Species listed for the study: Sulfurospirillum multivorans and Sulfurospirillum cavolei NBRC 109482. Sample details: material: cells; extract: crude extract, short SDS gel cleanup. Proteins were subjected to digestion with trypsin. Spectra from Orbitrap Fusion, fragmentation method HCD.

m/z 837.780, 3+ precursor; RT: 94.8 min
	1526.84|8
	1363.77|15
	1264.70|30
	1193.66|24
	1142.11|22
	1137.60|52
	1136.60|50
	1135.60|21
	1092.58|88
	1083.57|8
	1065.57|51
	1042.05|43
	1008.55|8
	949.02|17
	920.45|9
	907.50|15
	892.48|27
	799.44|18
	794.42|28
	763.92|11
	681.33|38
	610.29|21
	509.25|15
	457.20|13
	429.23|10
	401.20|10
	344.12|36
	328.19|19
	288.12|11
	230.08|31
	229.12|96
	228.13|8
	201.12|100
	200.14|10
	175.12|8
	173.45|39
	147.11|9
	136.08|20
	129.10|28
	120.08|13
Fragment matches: 136.08 is imm. Y | 175.12 is y1 | 200.14 is AK internal | 201.12 is a2 | 229.12 is b2 | 288.12 is TGE internal | 328.19 is b3 | 401.20 is TGEL internal | 429.23 is b4 | 509.25 is y5 | 610.29 is y6 | 681.33 is y7 | 763.92 is y15 2+ | 794.42 is y8 | 799.44 is y16 2+ | 892.48 is y17 2+ | 907.50 is y9 | 949.02 is y18 2+ | 1008.55 is y10 | 1042.05 is y20 2+ | 1065.57 is y11 | 1083.57 is y21-H2O 2+ | 1092.58 is y21 2+ | 1142.11 is y22 2+ | 1193.66 is y12 | 1264.70 is y13 | 1363.77 is y14 | 1526.84 is y15
Best candidate: DLVTGELWAYVAKGTLIATGGYGR
Match probability: 99%
Chemical formula: C115H179N29O34 | Calculated mass: 2510.3169 Da | Share of listed intensity explained: 71% | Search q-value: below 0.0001 | Protein match: Fumarate reductase flavoprotein subunit (frdA, A0AA86AJI6) | Residues: 198-221 | Measured neutral mass: 2510.318 Da